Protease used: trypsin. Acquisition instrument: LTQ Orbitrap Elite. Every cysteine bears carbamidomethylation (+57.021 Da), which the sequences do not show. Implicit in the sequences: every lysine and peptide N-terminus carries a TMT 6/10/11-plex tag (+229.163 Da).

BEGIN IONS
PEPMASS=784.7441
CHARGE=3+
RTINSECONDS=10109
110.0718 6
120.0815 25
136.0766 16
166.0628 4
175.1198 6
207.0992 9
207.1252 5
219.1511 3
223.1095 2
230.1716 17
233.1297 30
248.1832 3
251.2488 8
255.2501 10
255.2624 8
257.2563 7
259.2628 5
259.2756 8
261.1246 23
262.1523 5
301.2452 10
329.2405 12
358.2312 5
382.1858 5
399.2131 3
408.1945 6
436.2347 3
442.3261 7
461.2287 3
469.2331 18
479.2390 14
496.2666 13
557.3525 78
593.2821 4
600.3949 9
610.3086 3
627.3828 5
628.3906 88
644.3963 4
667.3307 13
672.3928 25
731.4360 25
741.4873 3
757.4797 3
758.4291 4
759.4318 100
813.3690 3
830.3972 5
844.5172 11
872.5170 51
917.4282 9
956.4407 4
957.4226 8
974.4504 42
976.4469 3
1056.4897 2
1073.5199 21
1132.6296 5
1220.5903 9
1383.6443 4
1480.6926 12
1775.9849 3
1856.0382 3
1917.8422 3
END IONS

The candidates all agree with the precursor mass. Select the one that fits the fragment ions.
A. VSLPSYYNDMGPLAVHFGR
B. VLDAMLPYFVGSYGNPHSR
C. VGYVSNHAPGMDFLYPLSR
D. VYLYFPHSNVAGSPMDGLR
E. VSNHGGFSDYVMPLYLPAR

Answer: B (VLDAMLPYFVGSYGNPHSR). The number of matched b and y ions is 2 for A, 20 for B, 3 for C, 2 for D and 2 for E.

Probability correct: 0.99
Fragment ions: {"b5": 759.4318, "b4": 628.3906, "b3": 557.3525, "b6": 872.5170, "y9": 974.4504, "PY-CO internal": 233.1297, "a5": 731.4360, "immonium F": 120.0815, "PY internal": 261.1246, "y10": 1073.5199, "whole tag": 230.1716, "immonium Y": 136.0766, "y4-NH3": 479.2390, "y6": 667.3307, "y4": 496.2666, "b1": 329.2405, "y13": 1480.6926, "a6": 844.5172, "a1": 301.2452, "y11": 1220.5903, "a4": 600.3949, "y8": 917.4282, "y9-NH3": 957.4226, "b2": 442.3261, "y1": 175.1198, "immonium H": 110.0718, "PYF internal": 408.1945, "y2": 262.1523, "y7": 830.3972, "b8": 1132.6296, "y3-NH3": 382.1858, "y12": 1383.6443, "y9-H2O": 956.4407, "y5-NH3": 593.2821, "y7-NH3": 813.3690, "y5": 610.3086, "y3": 399.2131, "y10-NH3": 1056.4897}